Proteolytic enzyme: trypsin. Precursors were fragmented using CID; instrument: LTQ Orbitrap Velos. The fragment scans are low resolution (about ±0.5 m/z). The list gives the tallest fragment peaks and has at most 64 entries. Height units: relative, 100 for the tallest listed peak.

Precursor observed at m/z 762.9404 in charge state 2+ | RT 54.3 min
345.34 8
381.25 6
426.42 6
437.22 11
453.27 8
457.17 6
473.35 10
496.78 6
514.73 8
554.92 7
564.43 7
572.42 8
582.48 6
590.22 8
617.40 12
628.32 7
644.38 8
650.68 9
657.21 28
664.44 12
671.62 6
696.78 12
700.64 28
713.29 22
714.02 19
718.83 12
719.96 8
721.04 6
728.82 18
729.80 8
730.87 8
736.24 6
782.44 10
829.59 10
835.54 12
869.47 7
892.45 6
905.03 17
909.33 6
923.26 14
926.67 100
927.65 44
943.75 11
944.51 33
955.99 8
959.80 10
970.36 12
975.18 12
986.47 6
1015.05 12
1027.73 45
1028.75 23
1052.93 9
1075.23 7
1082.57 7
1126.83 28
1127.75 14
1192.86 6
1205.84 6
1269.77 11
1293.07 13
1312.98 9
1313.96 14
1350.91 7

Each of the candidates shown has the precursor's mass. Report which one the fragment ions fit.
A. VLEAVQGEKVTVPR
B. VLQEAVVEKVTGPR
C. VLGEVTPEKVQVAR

VLGEVTPEKVQVAR, option C.

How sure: very strong
Identified fragments:
y3+	345.34
b4-H2O+	381.25
y4+	473.35
y5+	572.42
y12++	657.21
y6+	700.64
y7+	829.59
y8+	926.67
y8+ 13C	927.65
y9+	1027.73
y9+ 13C	1028.75
y10+	1126.83
y10+ 13C	1127.75
y12+	1312.98
b13+	1350.91